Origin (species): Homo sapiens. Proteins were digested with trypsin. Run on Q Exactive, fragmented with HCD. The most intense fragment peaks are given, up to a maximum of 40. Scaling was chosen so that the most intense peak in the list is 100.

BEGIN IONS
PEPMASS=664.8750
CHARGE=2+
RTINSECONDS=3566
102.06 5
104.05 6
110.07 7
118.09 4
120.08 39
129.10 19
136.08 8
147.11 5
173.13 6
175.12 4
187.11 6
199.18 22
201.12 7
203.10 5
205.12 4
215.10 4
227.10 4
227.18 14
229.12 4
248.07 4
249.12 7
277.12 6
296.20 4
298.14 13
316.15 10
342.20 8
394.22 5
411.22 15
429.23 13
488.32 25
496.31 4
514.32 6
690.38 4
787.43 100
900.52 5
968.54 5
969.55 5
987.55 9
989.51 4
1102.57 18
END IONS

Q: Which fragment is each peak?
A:
y(1): 118.09
y(4): 488.32
y(6): 690.38
y(7): 787.43
y(7) 2+: 394.22
y(8): 900.52
y(9): 987.55
y(10): 1102.57
b(2): 227.18
b(3): 342.20
b(4): 429.23
y(9)-H2O: 969.55
b(4)-H2O: 411.22
a(2): 199.18
SL-CO internal: 173.13
SL internal: 201.12
LD internal: 229.12
LDS-H2O internal: 298.14
LDS internal: 316.15

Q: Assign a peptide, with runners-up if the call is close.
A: LLDSLPSDTRLV - almost certain

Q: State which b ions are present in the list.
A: b2, b3 and b4.

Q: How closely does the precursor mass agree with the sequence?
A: Calculated m/z 664.8746 implies an error of +0.5 ppm.

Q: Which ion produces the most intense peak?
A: m/z 787.43 is assigned as y(7), that is, the last 7 residues (PSDTRLV), charge 1+.

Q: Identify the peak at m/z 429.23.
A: The peak at m/z 429.23 is b(4): the first 4 residues (LLDS), charge 1+.